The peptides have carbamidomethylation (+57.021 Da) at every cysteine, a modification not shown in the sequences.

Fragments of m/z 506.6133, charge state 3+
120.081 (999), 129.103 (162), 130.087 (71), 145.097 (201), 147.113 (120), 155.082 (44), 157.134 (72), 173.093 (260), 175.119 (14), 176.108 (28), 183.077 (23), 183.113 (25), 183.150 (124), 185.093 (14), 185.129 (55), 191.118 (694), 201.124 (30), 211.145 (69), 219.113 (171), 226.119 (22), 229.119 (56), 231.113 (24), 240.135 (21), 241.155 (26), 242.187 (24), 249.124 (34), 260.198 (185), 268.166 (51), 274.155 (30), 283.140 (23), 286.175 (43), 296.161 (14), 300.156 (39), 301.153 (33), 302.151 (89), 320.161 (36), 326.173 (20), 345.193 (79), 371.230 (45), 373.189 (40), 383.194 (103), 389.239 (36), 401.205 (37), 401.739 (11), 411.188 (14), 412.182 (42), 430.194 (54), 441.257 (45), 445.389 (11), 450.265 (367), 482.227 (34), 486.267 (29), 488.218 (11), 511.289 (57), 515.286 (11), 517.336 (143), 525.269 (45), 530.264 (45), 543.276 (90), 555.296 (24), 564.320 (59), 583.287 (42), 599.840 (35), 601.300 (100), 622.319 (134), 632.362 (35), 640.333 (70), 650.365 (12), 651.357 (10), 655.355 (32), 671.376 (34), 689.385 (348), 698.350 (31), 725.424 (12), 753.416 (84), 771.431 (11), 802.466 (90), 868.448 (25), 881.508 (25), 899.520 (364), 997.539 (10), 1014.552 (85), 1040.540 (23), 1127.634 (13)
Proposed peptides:
- AFTALDPLGDKEIK (confidence 0.99)
Neutral mass: 1516.818 Da; Order not shown by the fragments: A1-F2
Assigned peaks: 120.081 immonium F; 129.103 y1-H2O; 130.087 y1-NH3; 145.097 int TA-CO; 147.113 y1; 155.082 int TA-H2O; 157.134 int AL-CO; 173.093 int TA; 183.150 int PL-CO; 185.129 int AL; 191.118 a2; 201.124 int LD-CO; 211.145 int PL; 219.113 b2; 229.119 int LD; 231.113 int FT-H2O; 242.187 y2-H2O; 249.124 int FT; 260.198 y2; 268.166 int PLG; 286.175 int TAL; 300.156 int ALD; 301.153 int GDK; 302.151 b3-H2O; 320.161 b3; 326.173 int LDP; 345.193 y6^2; 371.230 y3-H2O; 373.189 b4-H2O; 383.194 int DPLG; 389.239 y3; 401.205 int TALD; 401.739 y7^2; 430.194 int GDKE; 441.257 y8-H2O^2; 450.265 y8^2; 486.267 b5-H2O; 511.289 int PLGDK; 517.336 y4; 564.320 y10^2; 599.840 y11^2; 601.300 b6-H2O; 632.362 y5; 640.333 int PLGDKE; 650.365 y12^2; 671.376 y6-H2O; 689.385 y6; 698.350 b7-H2O; 802.466 y7; 881.508 y8-H2O; 899.520 y8; 1014.552 y9; 1127.634 y10

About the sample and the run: Taxonomy: Homo sapiens. Fragmentation technique: HCD.